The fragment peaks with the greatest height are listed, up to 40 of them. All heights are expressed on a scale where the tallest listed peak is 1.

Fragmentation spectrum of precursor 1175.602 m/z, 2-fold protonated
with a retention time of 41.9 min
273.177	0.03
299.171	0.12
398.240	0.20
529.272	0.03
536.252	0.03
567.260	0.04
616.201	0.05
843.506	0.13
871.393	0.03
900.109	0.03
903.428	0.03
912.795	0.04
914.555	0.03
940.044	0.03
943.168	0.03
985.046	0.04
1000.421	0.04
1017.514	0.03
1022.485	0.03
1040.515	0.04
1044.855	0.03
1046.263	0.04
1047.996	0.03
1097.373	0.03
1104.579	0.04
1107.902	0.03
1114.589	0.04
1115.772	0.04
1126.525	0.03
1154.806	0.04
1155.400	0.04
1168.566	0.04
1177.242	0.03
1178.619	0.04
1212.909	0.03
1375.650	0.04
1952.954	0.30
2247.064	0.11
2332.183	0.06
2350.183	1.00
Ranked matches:
1. (cam)-IQVPNC(cam)DEIFYAGTGNLLLR: about even
Neutral mass: 2349.189 Da
Marked peaks:
843.51: y8
914.56: y9
1952.95: y17
299.17: b2
398.24: b3
1126.53: b9
1017.51: y18-H2O 2+
2350.18: prec
616.20: int(PNC(cam)DE)

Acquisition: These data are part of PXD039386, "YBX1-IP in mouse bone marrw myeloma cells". Source species: Mus musculus. Conditions of this sample: material: bone marrow myeloma cells; treatment: immunoprecipitation with anti-YBX1 antibody; extract: YBX1 immunoprecipitate, in-gel trypsin digest. Proteins were digested with trypsin. Instrument: Q Exactive HF; fragmentation: CID.